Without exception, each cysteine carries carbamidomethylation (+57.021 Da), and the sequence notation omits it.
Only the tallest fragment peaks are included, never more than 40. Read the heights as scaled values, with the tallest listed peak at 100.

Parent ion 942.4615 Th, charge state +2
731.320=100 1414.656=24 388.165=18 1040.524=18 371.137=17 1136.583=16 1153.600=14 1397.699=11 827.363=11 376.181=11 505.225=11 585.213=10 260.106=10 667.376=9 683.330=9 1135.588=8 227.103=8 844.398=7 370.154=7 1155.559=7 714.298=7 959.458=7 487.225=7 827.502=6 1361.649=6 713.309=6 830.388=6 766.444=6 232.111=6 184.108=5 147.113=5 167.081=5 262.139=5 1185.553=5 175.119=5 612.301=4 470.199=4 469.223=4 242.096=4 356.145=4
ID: QMQVGGKDPLVPEENDK
Confidence in the match: 99%
Modifications: none
Elemental formula: C79H130N22O29S
Explained intensity: 77%
Bond coverage: 11 of 16
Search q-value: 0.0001
From protein: DNA-directed RNA polymerase subunit omega (rpoZ, P0A802)
Position in protein: 29-45
Taxon: Escherichia coli
Observed mass: 1882.908 Da
Residues the ladder does not order: Q1-M2, G5-K7, P9-L10, P12-E13
Labelled peaks:
| m/z | ion |
|---|---|
| 147.113 | y1 |
| 262.139 | y2 |
| 376.181 | y3 |
| 505.225 | y4 |
| 731.320 | y6 |
| 830.388 | y7 |
| 1040.524 | y9 |
| 1155.559 | y10 |
| 1397.699 | y13 |
| 260.106 | b2 |
| 388.165 | b3 |
| 844.398 | b8 |
| 1153.600 | b11 |
| 713.309 | y6-H2O |
| 714.298 | y6-NH3 |
| 242.096 | b2-H2O |
| 370.154 | b3-H2O |
| 371.137 | b3-NH3 |
| 469.223 | b4-H2O |
| 827.363 | b8-NH3 |
| 1135.588 | b11-H2O |
| 1136.583 | b11-NH3 |
| 232.111 | a2 |
| 227.103 | PE internal |
| 356.145 | PEE internal |
| 585.213 | PEEND internal |

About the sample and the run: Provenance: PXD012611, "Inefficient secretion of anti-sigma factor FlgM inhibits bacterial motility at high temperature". The sample originates from Escherichia coli. The study compares the proteome and transcriptome of Escherichia coli grown at 37°C and at febrile 42°C to explain why motility drops at high temperature. Proteomes were measured by data-independent acquisition, with a project-specific spectral library built from a pooled peptide sample split into high-pH fractions. Recorded for this sample: run type: fraction series; material: cells; pool: peptides of all growth temperatures (37°C and 42°C); extract: high pH reversed-phase peptide fraction. Enzymatic digestion was performed using trypsin. The instrument in this experiment was Q Exactive.